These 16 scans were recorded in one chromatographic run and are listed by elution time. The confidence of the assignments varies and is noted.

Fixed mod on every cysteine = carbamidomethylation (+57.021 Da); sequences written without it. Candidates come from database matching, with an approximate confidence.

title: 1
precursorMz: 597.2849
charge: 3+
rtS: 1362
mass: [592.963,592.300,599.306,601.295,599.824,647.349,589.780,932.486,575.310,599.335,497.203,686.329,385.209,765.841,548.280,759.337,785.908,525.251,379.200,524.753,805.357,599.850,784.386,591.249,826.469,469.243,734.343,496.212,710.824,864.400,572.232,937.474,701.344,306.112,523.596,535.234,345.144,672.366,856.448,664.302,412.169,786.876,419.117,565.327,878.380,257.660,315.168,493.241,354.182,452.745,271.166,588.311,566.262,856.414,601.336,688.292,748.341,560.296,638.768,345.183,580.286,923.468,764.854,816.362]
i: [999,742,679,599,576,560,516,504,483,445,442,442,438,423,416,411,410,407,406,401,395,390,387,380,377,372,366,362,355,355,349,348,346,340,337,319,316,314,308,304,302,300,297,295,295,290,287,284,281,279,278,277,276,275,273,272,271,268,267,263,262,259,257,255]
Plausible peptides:
1) KLEAEDLGEGESEQQK, probability 0.90
Modified residues: none
Calculated monoisotopic mass: 1788.8378 Da
Precursor error: -2.7 ppm
Precursor neutral mass: 1788.833 Da
Peaks accounted for:
- 601.295: y5-H2O
- 686.329: b6
- 805.357: y7
- 496.212: y9++
- 856.448: b8
- 493.241: b9++
- 748.341: y6

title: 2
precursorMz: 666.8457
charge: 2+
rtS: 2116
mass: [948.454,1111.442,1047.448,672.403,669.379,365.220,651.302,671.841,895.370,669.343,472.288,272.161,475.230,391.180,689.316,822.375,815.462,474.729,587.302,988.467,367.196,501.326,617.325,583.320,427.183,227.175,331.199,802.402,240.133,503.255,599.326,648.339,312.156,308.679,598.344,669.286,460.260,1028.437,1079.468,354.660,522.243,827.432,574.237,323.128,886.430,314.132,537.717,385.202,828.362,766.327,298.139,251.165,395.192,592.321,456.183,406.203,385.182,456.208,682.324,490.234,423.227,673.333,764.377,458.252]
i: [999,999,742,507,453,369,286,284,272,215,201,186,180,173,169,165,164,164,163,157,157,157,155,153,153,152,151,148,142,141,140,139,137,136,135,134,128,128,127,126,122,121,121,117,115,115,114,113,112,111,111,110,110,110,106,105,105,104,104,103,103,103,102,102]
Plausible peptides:
1) AISLPSSPQNYR, probability 0.90
Modified residues: none
Calculated monoisotopic mass: 1331.6834 Da
Precursor error: -4.9 ppm
Precursor neutral mass: 1331.677 Da
Peaks accounted for:
- 948.454: y8
- 272.161: b3
- 475.230: y8++ M+1
- 474.729: y8++
- 764.377: y6

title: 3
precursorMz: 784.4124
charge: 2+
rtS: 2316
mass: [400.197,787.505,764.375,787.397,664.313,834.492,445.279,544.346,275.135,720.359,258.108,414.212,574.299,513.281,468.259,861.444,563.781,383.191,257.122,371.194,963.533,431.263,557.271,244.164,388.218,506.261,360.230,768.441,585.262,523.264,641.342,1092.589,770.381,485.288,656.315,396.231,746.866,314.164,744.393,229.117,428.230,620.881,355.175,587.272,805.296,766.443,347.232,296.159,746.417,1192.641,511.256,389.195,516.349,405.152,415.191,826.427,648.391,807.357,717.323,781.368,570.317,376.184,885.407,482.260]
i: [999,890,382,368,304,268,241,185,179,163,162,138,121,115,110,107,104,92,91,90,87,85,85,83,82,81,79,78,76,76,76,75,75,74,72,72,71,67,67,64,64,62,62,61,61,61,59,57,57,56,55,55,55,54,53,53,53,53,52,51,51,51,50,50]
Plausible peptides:
1) VEFTQESVVTTTVK, probability 0.90
Modified residues: none
Calculated monoisotopic mass: 1566.8141 Da
Precursor error: -2.5 ppm
Precursor neutral mass: 1566.810 Da
Peaks accounted for:
- 834.492: y8
- 963.533: y9
- 229.117: b2
- 347.232: y3
- 1192.641: y11
- 648.391: y6
- 376.184: b3

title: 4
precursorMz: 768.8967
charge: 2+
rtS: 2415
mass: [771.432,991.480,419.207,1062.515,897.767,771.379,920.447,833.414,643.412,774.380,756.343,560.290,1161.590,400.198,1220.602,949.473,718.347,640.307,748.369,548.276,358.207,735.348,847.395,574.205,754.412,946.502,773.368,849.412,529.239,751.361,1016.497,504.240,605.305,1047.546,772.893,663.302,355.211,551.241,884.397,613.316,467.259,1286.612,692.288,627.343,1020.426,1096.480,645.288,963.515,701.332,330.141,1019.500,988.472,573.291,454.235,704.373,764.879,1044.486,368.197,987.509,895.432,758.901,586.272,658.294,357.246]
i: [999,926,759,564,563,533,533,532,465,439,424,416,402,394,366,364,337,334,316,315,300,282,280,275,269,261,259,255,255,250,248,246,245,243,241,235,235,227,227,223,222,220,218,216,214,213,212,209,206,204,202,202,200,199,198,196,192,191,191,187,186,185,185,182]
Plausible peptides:
1) ITTSSTLDLSVPM[+15.9949]R, probability 0.90
Modified residues: oxidation on M13
Calculated monoisotopic mass: 1535.7865 Da
Precursor error: -5.0 ppm
Precursor neutral mass: 1535.779 Da
Peaks accounted for:
- 419.207: y3
- 833.414: y7
- 946.502: y8
- 605.305: y5
- 1047.546: y9
- 573.291: b6-H2O
- 704.373: b7

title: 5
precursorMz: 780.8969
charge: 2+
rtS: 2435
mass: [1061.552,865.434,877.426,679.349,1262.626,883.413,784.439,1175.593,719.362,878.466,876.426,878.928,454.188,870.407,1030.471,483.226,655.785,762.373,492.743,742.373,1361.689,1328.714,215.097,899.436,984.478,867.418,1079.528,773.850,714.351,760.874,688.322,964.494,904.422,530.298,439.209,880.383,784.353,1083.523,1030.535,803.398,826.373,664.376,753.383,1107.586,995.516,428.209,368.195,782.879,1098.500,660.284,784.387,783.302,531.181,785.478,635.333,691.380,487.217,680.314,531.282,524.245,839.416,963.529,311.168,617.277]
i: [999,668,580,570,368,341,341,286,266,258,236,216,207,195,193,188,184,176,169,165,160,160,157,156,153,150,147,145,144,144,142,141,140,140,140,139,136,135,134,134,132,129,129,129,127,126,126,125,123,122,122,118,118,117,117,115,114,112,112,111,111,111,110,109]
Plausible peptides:
1) AQVSNPVWGGYVQR, probability 0.99
Modified residues: none
Calculated monoisotopic mass: 1559.7845 Da
Precursor error: -3.3 ppm
Precursor neutral mass: 1559.779 Da
Peaks accounted for:
- 1061.552: y9
- 865.434: y7
- 679.349: y6
- 1262.626: y11
- 1175.593: y10
- 483.226: b5-NH3
- 1361.689: y12
- 964.494: y8
- 368.195: b4-H2O
- 531.282: y9++

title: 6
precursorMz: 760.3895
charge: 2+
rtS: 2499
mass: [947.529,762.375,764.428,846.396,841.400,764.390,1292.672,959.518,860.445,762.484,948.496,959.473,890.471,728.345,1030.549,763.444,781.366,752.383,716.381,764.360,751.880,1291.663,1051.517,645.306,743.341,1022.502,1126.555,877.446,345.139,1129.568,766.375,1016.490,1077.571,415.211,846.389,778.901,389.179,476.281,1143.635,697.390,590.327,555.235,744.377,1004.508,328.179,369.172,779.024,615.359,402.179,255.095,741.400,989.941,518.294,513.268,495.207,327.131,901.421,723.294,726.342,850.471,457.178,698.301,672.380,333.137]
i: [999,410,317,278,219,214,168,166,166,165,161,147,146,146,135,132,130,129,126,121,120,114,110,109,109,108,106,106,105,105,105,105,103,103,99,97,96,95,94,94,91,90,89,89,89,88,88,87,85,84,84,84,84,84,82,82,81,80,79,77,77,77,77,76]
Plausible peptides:
1) VESGAEPFINSTLR, probability 0.90
Modified residues: none
Calculated monoisotopic mass: 1518.7678 Da
Precursor error: -2.2 ppm
Precursor neutral mass: 1518.764 Da
Peaks accounted for:
- 947.529: y8
- 1292.672: y12 M+1
- 752.383: precursor-NH3++ M+1
- 751.880: precursor-NH3++
- 1291.663: y12
- 476.281: y4
- 590.327: y5
- 555.235: b6-H2O
- 850.471: y7

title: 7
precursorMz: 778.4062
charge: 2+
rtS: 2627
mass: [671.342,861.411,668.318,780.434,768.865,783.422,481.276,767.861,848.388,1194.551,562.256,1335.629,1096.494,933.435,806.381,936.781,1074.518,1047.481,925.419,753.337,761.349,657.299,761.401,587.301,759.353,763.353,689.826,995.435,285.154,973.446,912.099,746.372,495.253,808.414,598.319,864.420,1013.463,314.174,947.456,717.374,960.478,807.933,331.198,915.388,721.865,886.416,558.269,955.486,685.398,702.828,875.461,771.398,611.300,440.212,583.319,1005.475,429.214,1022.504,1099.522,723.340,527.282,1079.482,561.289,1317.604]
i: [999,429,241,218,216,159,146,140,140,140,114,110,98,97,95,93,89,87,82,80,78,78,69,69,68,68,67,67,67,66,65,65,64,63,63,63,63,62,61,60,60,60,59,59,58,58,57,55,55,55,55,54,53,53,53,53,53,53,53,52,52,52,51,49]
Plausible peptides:
1) LTPGINVPGGDGFPSK, probability 0.90
Modified residues: none
Calculated monoisotopic mass: 1554.8042 Da
Precursor error: -4.1 ppm
Precursor neutral mass: 1554.798 Da
Peaks accounted for:
- 671.342: y14++
- 861.411: y9
- 481.276: internal PGINV
- 1074.518: y11
- 285.154: internal GIN
- 314.174: y3-NH3
- 960.478: y10
- 331.198: y3
- 721.865: y15++

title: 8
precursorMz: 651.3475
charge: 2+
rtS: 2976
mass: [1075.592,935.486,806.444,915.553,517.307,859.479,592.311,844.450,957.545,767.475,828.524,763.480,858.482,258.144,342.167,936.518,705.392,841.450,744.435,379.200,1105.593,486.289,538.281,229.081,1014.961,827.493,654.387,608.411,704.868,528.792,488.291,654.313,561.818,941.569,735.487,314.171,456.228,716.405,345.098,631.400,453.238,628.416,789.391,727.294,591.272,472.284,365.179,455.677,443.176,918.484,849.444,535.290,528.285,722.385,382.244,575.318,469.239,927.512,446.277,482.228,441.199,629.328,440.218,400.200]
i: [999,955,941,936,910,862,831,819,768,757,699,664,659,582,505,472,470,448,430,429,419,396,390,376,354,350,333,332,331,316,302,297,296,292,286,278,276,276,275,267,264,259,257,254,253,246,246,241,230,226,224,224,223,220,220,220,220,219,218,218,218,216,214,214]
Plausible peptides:
1) VEHTLFEWLK, probability 0.90
Modified residues: none
Calculated monoisotopic mass: 1300.6816 Da
Precursor error: -0.9 ppm
Precursor neutral mass: 1300.680 Da
Peaks accounted for:
- 936.518: y7
- 528.285: y8-H2O++
- 722.385: y5
- 575.318: y4
- 446.277: y3

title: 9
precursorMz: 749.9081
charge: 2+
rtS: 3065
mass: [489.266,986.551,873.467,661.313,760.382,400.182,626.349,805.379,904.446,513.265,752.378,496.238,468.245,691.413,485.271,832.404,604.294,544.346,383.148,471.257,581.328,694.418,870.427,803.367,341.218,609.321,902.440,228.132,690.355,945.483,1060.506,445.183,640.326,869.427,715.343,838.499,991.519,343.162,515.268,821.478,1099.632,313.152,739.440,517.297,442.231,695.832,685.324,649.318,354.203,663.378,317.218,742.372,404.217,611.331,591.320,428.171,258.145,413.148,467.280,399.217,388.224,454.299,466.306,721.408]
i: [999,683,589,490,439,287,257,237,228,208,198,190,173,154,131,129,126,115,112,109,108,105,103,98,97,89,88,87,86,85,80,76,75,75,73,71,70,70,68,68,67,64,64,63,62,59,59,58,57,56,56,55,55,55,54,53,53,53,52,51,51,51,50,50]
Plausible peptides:
1) GDINILLVGDPGTSK, probability 0.99
Modified residues: none
Calculated monoisotopic mass: 1497.8039 Da
Precursor error: -1.5 ppm
Precursor neutral mass: 1497.802 Da
Peaks accounted for:
- 489.266: y5
- 986.551: y10
- 873.467: y9
- 661.313: y7
- 760.382: y8
- 400.182: b4
- 626.349: b6
- 513.265: b5
- 496.238: b5-NH3
- 485.271: y10-NH3++
- 604.294: y6
- 471.257: y5-H2O
- 341.218: internal INI
- 609.321: b6-NH3
- 228.132: internal IN
- 838.499: b8
- 343.162: internal DIN
- 821.478: b8-NH3
- 1099.632: y11
- 739.440: b7
- 742.372: y8-H2O
- 258.145: a3
- 454.299: internal INIL

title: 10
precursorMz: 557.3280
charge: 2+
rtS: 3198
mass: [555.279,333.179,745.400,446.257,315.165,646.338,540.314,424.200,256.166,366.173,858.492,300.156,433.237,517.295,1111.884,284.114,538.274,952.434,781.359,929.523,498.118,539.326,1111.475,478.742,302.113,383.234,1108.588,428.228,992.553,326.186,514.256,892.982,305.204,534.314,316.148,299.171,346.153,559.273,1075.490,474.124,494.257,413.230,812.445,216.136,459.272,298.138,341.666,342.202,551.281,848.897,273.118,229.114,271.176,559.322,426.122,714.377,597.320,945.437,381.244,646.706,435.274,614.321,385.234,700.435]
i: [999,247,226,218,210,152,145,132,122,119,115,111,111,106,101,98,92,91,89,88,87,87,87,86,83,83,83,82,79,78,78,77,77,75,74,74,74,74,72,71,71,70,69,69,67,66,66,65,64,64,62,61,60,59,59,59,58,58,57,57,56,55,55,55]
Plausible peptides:
1) ALALVEALEGK, probability 0.99
Modified residues: none
Calculated monoisotopic mass: 1112.6441 Da
Precursor error: -2.4 ppm
Precursor neutral mass: 1112.641 Da
Peaks accounted for:
- 333.179: y3
- 745.400: y7
- 446.257: y4
- 315.165: y3-H2O
- 646.338: y6
- 256.166: b3
- 858.492: y8
- 300.156: internal VEA
- 517.295: y5
- 929.523: y9
- 316.148: y3-NH3
- 342.202: internal LVE

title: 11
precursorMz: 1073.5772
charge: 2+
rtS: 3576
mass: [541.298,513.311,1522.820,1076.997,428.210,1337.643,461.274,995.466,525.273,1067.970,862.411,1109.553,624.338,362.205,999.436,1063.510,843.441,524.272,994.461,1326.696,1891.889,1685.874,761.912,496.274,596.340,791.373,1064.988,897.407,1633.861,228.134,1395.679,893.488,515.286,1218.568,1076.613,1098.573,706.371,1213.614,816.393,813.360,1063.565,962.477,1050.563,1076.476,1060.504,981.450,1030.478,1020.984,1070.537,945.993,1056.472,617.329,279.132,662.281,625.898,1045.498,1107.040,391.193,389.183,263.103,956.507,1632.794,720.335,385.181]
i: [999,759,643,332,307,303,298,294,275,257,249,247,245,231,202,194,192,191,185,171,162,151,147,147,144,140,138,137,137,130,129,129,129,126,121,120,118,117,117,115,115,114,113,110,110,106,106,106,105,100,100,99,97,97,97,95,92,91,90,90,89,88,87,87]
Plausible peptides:
1) VYVVYPVIDQSEQLPQLR, probability 0.90
Modified residues: none
Calculated monoisotopic mass: 2145.1470 Da
Precursor error: -3.3 ppm
Precursor neutral mass: 2145.140 Da
Peaks accounted for:
- 513.311: y4
- 1522.820: y13
- 461.274: b4
- 624.338: b5
- 362.205: b3
- 843.441: y14++
- 1326.696: y11
- 1685.874: y14
- 761.912: y13++
- 596.340: a5
- 1633.861: b14
- 1098.573: y9
- 1213.614: y10

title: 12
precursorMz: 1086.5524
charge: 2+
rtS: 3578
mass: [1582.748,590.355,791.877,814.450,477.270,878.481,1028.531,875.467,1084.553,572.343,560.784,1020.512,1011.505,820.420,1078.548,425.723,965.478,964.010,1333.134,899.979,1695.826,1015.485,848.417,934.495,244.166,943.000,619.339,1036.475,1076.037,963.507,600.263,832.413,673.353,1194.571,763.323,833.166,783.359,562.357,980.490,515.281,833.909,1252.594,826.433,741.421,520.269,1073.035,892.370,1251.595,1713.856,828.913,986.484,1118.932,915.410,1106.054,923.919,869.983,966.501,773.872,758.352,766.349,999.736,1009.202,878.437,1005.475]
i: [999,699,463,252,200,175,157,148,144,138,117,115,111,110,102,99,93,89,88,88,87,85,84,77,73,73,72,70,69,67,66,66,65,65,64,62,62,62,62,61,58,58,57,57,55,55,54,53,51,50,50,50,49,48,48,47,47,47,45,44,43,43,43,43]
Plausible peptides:
1) SILYIPGMGPLNNEDVTNPK, probability 0.90
Modified residues: none
Calculated monoisotopic mass: 2171.0933 Da
Precursor error: -1.4 ppm
Precursor neutral mass: 2171.090 Da
Peaks accounted for:
- 1582.748: y15
- 590.355: b5
- 791.877: y15++
- 477.270: b4
- 875.467: b8
- 572.343: b5-H2O
- 1695.826: y16
- 848.417: y16++
- 244.166: y2
- 673.353: y6
- 783.359: y15-NH3++
- 562.357: a5
- 1713.856: b16
- 986.484: y18++

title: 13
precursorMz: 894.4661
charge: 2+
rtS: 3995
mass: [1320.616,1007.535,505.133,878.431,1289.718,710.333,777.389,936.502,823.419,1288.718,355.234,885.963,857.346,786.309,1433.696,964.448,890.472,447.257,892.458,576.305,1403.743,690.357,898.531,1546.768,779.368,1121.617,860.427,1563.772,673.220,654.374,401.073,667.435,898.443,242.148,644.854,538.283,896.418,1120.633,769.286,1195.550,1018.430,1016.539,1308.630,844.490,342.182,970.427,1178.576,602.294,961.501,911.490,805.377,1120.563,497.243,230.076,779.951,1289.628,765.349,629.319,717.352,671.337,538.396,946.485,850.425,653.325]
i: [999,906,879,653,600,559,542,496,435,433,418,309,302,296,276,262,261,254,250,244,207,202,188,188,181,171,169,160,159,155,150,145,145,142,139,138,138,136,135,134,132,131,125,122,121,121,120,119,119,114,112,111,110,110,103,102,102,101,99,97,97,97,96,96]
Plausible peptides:
1) QLLIGEVADCLSNLSR, probability 0.90
Modified residues: only the fixed ones
Calculated monoisotopic mass: 1786.9247 Da
Precursor error: -4.0 ppm
Precursor neutral mass: 1786.918 Da
Peaks accounted for:
- 1320.616: y12
- 355.234: b3
- 885.963: precursor-NH3++
- 1433.696: y13
- 964.448: y8
- 576.305: y5
- 1546.768: y14
- 654.374: b6
- 242.148: b2
- 717.352: y13++

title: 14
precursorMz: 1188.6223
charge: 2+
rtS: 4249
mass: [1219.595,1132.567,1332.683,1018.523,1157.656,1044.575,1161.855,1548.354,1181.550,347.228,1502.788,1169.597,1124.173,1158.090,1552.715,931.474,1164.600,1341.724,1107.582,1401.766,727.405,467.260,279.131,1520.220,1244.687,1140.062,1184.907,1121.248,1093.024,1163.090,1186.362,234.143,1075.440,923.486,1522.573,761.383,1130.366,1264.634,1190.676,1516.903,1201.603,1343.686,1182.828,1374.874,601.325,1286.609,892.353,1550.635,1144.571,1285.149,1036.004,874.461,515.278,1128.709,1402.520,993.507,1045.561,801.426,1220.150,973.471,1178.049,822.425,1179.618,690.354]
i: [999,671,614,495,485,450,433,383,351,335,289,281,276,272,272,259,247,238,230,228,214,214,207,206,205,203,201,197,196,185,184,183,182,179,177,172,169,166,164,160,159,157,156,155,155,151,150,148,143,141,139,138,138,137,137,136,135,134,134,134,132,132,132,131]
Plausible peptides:
1) NAISVIEFGIISNPNMDTIISK, probability 0.90
Modified residues: none
Calculated monoisotopic mass: 2375.2406 Da
Precursor error: -4.5 ppm
Precursor neutral mass: 2375.230 Da
Peaks accounted for:
- 1219.595: y11
- 1132.567: y10
- 1332.683: y12
- 1018.523: y9
- 1157.656: b11
- 1044.575: b10
- 347.228: y3
- 1502.788: y14
- 727.405: b7
- 467.260: b5-H2O
- 1244.687: b12
- 234.143: y2
- 874.461: b8
- 1179.618: precursor-H2O++

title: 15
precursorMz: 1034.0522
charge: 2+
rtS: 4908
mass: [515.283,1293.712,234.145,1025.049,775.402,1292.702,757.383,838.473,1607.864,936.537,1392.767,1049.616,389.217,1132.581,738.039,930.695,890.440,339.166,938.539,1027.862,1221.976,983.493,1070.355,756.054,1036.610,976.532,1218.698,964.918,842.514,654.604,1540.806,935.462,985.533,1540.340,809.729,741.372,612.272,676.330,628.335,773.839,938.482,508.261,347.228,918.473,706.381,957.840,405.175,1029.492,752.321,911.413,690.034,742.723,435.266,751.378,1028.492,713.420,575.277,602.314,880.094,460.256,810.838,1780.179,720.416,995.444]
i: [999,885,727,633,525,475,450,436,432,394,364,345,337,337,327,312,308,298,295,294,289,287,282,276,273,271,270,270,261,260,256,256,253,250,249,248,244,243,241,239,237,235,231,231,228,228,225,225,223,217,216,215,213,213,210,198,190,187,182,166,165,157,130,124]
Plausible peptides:
1) VAAFADTVNELVYDVLISK, probability 0.99
Modified residues: none
Calculated monoisotopic mass: 2066.0936 Da
Precursor error: -1.8 ppm
Precursor neutral mass: 2066.090 Da
Peaks accounted for:
- 234.145: y2
- 1025.049: precursor-H2O++
- 775.402: b8
- 1292.702: y11
- 757.383: b8-H2O
- 1607.864: y14
- 936.537: y8
- 1049.616: y9
- 389.217: b4
- 676.330: b7
- 347.228: y3
- 405.175: internal AFAD
- 575.277: b6
- 460.256: b5

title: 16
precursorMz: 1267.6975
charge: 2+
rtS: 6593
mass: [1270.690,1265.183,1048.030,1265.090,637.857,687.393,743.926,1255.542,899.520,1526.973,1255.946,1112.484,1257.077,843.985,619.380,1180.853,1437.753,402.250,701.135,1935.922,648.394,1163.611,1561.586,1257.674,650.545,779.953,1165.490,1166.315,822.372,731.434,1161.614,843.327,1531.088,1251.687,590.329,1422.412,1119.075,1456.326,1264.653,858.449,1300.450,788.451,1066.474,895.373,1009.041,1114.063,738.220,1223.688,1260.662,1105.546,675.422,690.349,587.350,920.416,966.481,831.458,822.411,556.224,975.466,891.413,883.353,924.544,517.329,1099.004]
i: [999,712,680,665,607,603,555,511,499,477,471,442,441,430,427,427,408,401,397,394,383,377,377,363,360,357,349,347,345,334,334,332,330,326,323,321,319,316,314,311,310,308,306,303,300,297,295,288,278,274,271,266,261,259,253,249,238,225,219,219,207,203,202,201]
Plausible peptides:
1) YPLEVLAIFDIVLMDIVSTINR, probability 0.60
Precursor neutral mass: 2533.380 Da
Peaks accounted for:
- 687.393: y12++
- 899.520: b8
- 402.250: y3
- 1161.614: b10
- 590.329: y5

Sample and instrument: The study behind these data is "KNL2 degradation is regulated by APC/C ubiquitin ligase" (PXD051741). Sample origin: Arabidopsis thaliana. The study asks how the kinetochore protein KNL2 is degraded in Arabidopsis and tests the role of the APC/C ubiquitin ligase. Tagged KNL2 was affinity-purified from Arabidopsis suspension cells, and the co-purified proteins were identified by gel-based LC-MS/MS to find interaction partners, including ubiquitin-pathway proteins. Digestion: trypsin. Instrument = maXis.